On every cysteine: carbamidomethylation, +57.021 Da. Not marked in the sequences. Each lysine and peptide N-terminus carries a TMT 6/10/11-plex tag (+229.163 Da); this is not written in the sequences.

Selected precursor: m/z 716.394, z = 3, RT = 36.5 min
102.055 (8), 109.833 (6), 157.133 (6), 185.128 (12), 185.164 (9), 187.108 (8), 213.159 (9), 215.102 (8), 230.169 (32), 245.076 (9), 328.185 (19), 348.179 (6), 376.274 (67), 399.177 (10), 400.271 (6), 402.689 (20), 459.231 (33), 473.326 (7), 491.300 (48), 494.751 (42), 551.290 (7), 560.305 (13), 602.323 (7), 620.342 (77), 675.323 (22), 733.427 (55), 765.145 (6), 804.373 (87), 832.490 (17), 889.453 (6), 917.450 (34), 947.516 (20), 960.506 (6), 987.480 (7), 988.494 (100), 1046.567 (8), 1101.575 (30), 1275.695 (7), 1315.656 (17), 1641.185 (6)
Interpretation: GLCDELALVDVLEDK, 0.99
Modified residues: only the fixed ones
Molecular formula: C88[13C]8H161N19[15N]2O31S
Calculated monoisotopic mass: 2146.1597 Da
Matched intensity: 80%
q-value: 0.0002
Source protein: L-lactate dehydrogenase B chain (LDHB, P00337)
Protein positions: 43-57
Observed mass: 2146.160 Da
Residues whose order the peaks leave open: G1-L2
Assignments:
imm. E	102.055
internal-LA-CO	157.133
internal-LA	185.128
internal-LV-CO	185.164
internal-VD-CO	187.108
internal-LV	213.159
internal-VD	215.102
intact tag	230.169
internal-DE	245.076
internal-LVD	328.185
y1	376.274
b2	400.271
y2	491.300
b3	560.305
y3-H2O	602.323
y3	620.342
b4	675.323
y4	733.427
b5	804.373
y5	832.490
b6	917.450
y6	947.516
b7	988.494
b8	1101.575
b10	1315.656

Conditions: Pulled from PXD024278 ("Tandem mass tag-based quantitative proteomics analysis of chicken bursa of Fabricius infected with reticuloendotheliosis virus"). Organism of origin: Gallus gallus. The sample: strain: specific-pathogen-free chicken; material: bursa of Fabricius; fraction: 5. Cleaved with trypsin. Which instrument and fragmentation? Q Exactive Plus and HCD.